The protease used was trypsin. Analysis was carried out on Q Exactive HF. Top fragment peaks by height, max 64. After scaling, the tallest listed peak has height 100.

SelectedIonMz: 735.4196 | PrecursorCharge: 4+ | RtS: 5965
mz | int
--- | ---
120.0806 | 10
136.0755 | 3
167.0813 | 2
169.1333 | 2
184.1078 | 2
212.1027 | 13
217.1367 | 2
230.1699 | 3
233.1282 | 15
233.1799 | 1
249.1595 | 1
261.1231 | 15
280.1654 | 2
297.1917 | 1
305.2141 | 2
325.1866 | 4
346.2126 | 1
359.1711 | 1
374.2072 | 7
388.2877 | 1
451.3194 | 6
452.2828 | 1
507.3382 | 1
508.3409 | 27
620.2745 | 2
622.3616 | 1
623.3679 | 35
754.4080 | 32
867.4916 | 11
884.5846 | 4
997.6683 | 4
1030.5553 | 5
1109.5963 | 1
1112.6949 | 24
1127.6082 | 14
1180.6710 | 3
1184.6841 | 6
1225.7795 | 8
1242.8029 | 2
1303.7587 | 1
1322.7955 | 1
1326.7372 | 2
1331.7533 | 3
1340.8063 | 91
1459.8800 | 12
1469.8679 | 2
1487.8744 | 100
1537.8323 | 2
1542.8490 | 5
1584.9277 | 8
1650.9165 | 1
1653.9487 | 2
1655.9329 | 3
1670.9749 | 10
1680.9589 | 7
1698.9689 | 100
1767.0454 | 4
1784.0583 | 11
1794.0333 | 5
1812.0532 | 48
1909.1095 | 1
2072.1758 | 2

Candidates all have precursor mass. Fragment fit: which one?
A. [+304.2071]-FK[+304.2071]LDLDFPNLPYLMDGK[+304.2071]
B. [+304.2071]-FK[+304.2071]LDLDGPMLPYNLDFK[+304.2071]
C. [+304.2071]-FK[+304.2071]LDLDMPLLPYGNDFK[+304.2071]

A, peptide [+304.2071]-FK[+304.2071]LDLDFPNLPYLMDGK[+304.2071]. b and y ions matched in the spectrum: 19 for A, 7 for B and 7 for C.

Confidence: 99%
Assigned peaks: 451.3194 (y1) | 508.3409 (y2) | 623.3679 (y3) | 754.4080 (y4) | 867.4916 (y5) | 1030.5553 (y6) | 1127.6082 (y7) | 452.2828 (b1) | 884.5846 (b2) | 997.6683 (b3) | 1112.6949 (b4) | 1225.7795 (b5) | 1340.8063 (b6) | 1487.8744 (b7) | 1584.9277 (b8) | 1698.9689 (b9) | 1812.0532 (b10) | 1909.1095 (b11) | 2072.1758 (b12) | 1109.5963 (y7-H2O) | 1322.7955 (b6-H2O) | 1469.8679 (b7-H2O) | 1680.9589 (b9-H2O) | 1794.0333 (b10-H2O) | 1459.8800 (a7) | 1670.9749 (a9) | 1784.0583 (a10) | 184.1078 (PN-CO internal) | 212.1027 (PN internal) | 233.1282 (PY-CO internal) | 261.1231 (PY internal) | 325.1866 (PNL internal) | 359.1711 (FPN internal) | 374.2072 (LPY internal) | 620.2745 (PYLMD internal) | 120.0806 (imm. F) | 136.0755 (imm. Y) | 305.2141 (whole tag)